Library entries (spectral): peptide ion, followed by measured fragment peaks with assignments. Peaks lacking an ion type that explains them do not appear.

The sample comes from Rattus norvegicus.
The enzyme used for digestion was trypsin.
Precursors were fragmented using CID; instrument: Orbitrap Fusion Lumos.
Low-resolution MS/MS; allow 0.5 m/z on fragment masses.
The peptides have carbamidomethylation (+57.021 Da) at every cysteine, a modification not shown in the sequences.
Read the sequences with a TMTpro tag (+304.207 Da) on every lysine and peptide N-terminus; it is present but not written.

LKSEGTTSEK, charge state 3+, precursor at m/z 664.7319
390.33	9	a1
418.38	23	b1
451.38	95	y1
452.37	14	y1 13C
534.06	100	b4++
562.46	32	b5++ or y2-H2O
580.41	24	y2
612.93	33	b6++
658.82	70	precursor-H2O+++
707.08	26	b8++
768.41	35	y4
769.57	10	y4 13C
771.65	52	b9++
788.15	47	y9++
869.53	13	y5
909.76	50	a3
926.60	54	y6
927.60	19	y6 13C
1055.63	9	y7
1142.63	15	y8
1143.55	11	y8 13C
Confidence in the match: high, 99%

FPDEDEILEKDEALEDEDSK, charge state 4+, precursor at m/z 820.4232
451.34	63	y1
538.41	55	y2
539.30	14	y2 13C
575.96	50	b7++
635.39	12	y3-H2O
653.47	52	y3
654.45	15	y3 13C
764.46	11	y4-H2O
782.44	21	y4
783.46	8	y4 13C
793.47	6	b4
897.50	36	y5
898.53	18	y5 13C
908.54	11	b5
913.26	79	b10++
970.74	25	b11++
1008.62	19	y12++ or y6-H2O
1026.53	24	y6
1027.49	12	y6 13C
1035.29	76	b12++
1037.48	28	b6
1038.44	10	b6 13C
1070.79	100	b13++
1127.38	76	b14++
1139.53	8	y7
1140.59	7	y7 13C
1150.62	21	b7
1151.81	12	b7 13C
1191.96	23	b15++
1249.32	11	b16++
Confidence in the match: high, 99%

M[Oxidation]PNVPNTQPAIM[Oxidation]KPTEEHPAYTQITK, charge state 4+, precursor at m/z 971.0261
451.34	23	y1
552.45	40	y2
613.60	25	y8++
665.51	27	y3
666.51	10	y3 13C
762.45	75	b4
763.44	19	b4 13C
776.54	13	y4-NH3
793.53	16	y4
800.35	28	y15+++
886.34	27	b18+++
893.94	74	y18+++
894.57	41	y5
895.54	10	y5 13C
909.85	23	y13++
942.48	29	b20+++
1032.26	24	b13++
1040.83	61	y22+++
1057.65	18	y6
1058.64	11	y6 13C
1073.16	45	b23+++
1144.30	48	y25+++ or b25+++
1202.61	29	b8
1203.69	13	b8 13C
1225.72	38	y8
1226.73	25	y8 13C
1328.89	31	b18++
1340.47	100	y18++
1560.53	10	y22++
Confidence in the match: high, 99%